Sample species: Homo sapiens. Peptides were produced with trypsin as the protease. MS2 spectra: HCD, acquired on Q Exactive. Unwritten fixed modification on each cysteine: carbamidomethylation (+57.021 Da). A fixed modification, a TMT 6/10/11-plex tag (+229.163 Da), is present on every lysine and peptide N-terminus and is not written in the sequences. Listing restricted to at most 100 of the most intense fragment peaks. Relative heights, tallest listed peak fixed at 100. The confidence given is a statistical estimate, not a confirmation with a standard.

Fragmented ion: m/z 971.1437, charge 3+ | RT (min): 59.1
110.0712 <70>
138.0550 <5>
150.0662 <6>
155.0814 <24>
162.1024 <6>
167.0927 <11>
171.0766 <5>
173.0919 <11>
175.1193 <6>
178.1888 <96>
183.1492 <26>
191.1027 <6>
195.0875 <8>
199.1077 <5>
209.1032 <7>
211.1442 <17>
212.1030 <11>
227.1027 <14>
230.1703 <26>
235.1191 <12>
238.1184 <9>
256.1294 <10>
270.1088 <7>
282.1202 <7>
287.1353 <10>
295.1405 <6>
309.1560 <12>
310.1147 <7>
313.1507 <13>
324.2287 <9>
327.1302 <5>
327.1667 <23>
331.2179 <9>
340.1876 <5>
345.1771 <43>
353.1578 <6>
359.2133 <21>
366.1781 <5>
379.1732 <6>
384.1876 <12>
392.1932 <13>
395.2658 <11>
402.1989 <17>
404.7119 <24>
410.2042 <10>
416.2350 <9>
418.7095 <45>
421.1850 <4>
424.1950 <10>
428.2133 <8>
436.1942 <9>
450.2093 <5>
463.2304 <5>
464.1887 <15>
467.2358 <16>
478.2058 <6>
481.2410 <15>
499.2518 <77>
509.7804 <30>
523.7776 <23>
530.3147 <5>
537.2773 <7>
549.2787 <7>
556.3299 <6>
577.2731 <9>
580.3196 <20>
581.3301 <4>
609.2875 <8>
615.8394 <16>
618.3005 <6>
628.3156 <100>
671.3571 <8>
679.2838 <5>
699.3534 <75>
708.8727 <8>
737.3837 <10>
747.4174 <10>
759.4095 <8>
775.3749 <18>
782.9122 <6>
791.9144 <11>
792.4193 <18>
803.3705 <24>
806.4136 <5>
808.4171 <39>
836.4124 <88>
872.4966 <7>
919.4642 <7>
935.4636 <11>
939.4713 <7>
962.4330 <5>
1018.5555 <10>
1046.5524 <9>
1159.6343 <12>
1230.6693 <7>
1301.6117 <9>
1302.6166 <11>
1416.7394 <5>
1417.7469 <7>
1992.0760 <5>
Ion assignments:
* 110.0712 = H immonium
* 155.0814 = int. GP
* 167.0927 = int. GH-CO
* 173.0919 = y2-H2O
* 183.1492 = int. PI-CO
* 191.1027 = y2
* 195.0875 = int. GH
* 199.1077 = int. PE-CO
* 209.1032 = int. AH
* 211.1442 = int. PI
* 212.1030 = int. GPG
* 227.1027 = int. PE
* 230.1703 = tag ion
* 235.1191 = int. HP
* 238.1184 = int. PGT-H2O
* 256.1294 = int. PGT
* 270.1088 = int. GPD
* 309.1560 = int. PGPG
* 310.1147 = int. DGH
* 313.1507 = int. GPGT
* 324.2287 = int. PIL
* 327.1302 = int. GPDG
* 327.1667 = y4-H2O
* 331.2179 = a1
* 340.1876 = int. PEL
* 345.1771 = y4
* 359.2133 = b1
* 384.1876 = y5-H2O
* 395.2658 = int. PILA
* 402.1989 = y5
* 410.2042 = int. PGPGT
* 416.2350 = b2
* 418.7095 = b6²⁺
* 421.1850 = int. PDAH
* 467.2358 = b7²⁺
* 481.2410 = y6-H2O
* 499.2518 = y6
* 523.7776 = b8²⁺
* 580.3196 = b9²⁺
* 581.3301 = int. PILAAD
* 609.2875 = int. PELGPD
* 615.8394 = b10²⁺
* 618.3005 = y7-H2O
* 628.3156 = b4
* 671.3571 = a5
* 699.3534 = b5
* 708.8727 = b12²⁺
* 737.3837 = b13²⁺
* 808.4171 = a6
* 836.4124 = b6
* 962.4330 = y11
* 1018.5555 = a8
* 1046.5524 = b8
* 1159.6343 = b9
* 1230.6693 = b10
* 1301.6117 = y14
* 1302.6166 = y14 isotope
* 1416.7394 = b12
* 1417.7469 = b12 isotope
Best candidate: EGPDAHPILAADGHPELGPDGHPGPGTA
How sure: near certain
Other contenders: none close
Molecular formula: C124[13C]4H192N35[15N]O42
Theoretical neutral mass: 2910.4099 Da
Explained intensity: 71%
Protein match: Integrin alpha-7 (ITGA7, Q13683)
Residues: 1154-1181
Species: Homo sapiens